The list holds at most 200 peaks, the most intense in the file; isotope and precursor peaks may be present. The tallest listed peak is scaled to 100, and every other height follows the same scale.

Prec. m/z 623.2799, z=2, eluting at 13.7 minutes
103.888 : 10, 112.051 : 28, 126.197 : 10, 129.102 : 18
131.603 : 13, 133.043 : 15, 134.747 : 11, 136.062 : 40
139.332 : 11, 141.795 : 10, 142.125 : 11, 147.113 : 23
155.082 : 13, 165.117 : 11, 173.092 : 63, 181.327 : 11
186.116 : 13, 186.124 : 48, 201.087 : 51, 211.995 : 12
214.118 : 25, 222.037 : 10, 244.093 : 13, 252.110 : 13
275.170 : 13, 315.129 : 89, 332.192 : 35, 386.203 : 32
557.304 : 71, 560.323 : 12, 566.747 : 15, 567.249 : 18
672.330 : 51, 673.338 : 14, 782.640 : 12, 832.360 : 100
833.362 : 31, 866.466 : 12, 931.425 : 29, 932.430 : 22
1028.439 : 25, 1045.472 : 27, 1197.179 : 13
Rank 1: AENVC[Carbamidomethyl]DGPAGQK
Match probability: 0.99
Close rivals: nothing close
Modifications: carbamidomethylation on C5
Formula: C49H80N16O20S
Theoretical neutral mass: 1244.5456 Da
Explained intensity: 73%
Bonds covered: 8 of 11
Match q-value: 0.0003
Order not shown by the fragments: A1-E2, G7-A9
Labelled peaks:
y1-H2O	129.10
imm(C(cam))	133.04
y1	147.11
GP internal	155.08
a2	173.09
NV-CO internal	186.12
b2	201.09
NV internal	214.12
EN internal	244.09
y2	275.17
b3	315.13
y3	332.19
y4-NH3	386.20
y6	557.30
y7	672.33
y7 M+1	673.34
y8	832.36
y8 M+1	833.36
y9	931.43
y9 M+1	932.43
y10-NH3	1028.44
y10	1045.47

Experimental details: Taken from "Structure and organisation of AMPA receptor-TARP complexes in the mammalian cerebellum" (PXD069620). Material from Sus scrofa domesticus was analysed. Proteolytic enzyme: trypsin. Acquisition details: instrument Q Exactive Plus, fragmentation HCD.